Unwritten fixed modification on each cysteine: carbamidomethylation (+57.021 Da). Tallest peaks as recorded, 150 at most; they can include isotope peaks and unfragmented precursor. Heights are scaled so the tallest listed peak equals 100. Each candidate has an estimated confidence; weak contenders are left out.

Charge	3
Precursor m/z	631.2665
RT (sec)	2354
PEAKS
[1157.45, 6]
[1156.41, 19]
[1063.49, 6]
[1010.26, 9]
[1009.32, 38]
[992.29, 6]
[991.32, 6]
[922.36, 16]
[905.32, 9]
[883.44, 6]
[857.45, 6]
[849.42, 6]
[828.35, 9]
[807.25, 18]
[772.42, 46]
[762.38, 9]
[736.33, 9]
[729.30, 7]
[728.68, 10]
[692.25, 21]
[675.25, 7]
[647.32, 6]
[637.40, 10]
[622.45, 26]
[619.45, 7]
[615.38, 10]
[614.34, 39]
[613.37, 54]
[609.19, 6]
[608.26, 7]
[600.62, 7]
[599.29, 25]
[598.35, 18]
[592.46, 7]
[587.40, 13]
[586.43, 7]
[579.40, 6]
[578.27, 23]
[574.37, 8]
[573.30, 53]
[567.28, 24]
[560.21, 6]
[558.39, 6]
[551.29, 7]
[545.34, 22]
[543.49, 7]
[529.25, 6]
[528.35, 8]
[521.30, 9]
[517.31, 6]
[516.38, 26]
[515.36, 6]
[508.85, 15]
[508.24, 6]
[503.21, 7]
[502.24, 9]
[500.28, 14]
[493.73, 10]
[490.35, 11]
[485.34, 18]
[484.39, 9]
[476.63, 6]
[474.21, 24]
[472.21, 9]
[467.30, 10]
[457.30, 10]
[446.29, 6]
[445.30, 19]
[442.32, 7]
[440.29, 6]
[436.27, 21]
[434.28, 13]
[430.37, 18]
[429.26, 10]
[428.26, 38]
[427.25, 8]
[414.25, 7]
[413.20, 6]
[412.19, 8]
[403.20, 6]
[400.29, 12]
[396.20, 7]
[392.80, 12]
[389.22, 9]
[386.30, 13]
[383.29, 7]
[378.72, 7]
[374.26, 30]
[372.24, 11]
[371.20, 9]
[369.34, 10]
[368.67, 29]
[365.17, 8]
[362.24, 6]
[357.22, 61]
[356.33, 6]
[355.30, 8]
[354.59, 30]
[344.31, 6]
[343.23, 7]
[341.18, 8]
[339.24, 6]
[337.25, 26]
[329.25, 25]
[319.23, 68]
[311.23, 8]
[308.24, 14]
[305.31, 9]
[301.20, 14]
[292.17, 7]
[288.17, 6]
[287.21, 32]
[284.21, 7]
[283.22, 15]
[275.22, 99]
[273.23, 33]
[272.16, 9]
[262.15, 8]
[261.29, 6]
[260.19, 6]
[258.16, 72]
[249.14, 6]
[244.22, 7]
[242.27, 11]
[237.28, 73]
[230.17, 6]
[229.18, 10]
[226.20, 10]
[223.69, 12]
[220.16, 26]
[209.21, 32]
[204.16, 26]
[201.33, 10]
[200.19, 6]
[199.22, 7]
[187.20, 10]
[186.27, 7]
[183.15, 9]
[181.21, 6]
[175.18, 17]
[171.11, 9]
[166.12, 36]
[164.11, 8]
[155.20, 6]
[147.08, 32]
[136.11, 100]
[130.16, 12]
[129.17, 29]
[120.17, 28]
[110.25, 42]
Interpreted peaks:
H immonium	110.25
F immonium	120.17
Y immonium	136.11
y1	147.08
a2	209.21
b2	237.28
y2-H2O	244.22
y2	262.15
b5 2+	287.21
y3-H2O	301.20
b3	308.24
y3	319.23
b6 2+	368.67
y4	434.28
b4	436.27
y5	521.30
b9 2+	543.49
y6-H2O	560.21
b5	573.30
b5 13C	574.37
y6	578.27
y6 13C	579.40
y7	692.25
b6	736.33
y8	807.25
y15 2+	828.35
b7	883.44
y9	922.36
y10	1009.32
y10 13C	1010.26
y11	1156.41
y11 13C	1157.45
Best hit: VHAQHYFSDDNGSDGDK
Certainty: 99%
Modified residues: none
Calculated mass: 1890.7769 Da
Precursor error: +0.4 ppm
Matched intensity: 32%
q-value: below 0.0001

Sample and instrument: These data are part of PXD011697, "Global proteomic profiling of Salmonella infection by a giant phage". Sample from Salmonella phage SPN3US. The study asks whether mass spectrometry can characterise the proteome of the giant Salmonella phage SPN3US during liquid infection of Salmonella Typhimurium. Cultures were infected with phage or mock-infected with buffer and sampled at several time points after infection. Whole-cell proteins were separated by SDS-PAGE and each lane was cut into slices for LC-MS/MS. Recorded for this sample: material: cells; medium: M9CA medium with glucose. Cleaved with trypsin. MS used: Orbitrap Fusion Lumos. Fragment tolerance: 0.5 m/z.